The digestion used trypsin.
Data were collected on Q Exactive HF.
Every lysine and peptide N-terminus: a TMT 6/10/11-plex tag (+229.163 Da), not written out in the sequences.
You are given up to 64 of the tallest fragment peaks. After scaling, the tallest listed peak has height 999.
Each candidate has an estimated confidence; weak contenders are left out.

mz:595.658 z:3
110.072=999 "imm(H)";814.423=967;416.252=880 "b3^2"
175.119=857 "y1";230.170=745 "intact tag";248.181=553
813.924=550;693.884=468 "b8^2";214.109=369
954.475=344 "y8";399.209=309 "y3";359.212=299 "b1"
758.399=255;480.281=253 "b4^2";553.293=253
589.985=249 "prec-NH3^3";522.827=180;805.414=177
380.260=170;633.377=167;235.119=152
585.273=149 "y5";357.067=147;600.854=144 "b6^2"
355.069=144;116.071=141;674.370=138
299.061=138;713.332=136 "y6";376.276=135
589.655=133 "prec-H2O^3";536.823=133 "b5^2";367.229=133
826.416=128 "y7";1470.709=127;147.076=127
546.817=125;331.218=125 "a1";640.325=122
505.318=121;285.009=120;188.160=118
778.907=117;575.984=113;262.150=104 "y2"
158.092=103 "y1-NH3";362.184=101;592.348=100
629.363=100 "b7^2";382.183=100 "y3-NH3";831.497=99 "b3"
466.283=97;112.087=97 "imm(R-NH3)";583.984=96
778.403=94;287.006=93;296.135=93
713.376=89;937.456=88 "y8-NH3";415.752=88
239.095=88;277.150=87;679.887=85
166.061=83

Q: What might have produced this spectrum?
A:
1) EKDQLQGEHSR - very strong, 99%

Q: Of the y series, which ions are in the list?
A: y1, y2, y3, y5, y6, y7 and y8.

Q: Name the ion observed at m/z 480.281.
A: The peak at m/z 480.281 is assigned to b4^2, which represents the first 4 residues (EKDQ), charge 2+.